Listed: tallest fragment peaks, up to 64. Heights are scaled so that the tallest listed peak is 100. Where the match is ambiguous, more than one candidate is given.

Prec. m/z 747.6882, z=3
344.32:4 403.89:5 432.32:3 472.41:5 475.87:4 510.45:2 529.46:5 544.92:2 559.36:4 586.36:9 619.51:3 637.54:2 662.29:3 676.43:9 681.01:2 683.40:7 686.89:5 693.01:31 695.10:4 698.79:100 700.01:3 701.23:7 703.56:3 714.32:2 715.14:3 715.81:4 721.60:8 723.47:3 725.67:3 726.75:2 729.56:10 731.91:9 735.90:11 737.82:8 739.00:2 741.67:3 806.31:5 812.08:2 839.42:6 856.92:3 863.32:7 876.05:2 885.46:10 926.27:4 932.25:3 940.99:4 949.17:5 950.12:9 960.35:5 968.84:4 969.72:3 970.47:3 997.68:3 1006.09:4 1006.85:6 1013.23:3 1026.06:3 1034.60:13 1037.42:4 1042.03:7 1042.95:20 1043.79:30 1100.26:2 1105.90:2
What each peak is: y10++ at 559.36 | y17++ at 856.92 | y18++ +G at 885.46 | b4 at 586.36 | b6 +YG at 806.31 | b7 +G at 863.32 | b9 +SS at 1037.42
Interpretation: (tmt)-NQGGYGGSSSSSSYGSGR(me)RF
Est. probability: 0.50
Runners-up: (tmt)-NQGGYGGSSSSSSYGSGRR(me)F, probability 0.30
Precursor neutral mass: 2240.043 Da

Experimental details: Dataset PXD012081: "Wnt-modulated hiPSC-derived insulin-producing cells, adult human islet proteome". Sample from Homo sapiens. Sample details: run type: fraction series; material: hiPSC-derived pancreatic endocrine cells and adult pancreatic islets (mixed in TMT pool); extract: basic pH reversed-phase peptide fraction. The proteins underwent trypsin digestion. Tandem mass spectra were obtained on Orbitrap Fusion by means of CID fragmentation. Low-resolution MS/MS; allow 0.5 m/z on fragment masses.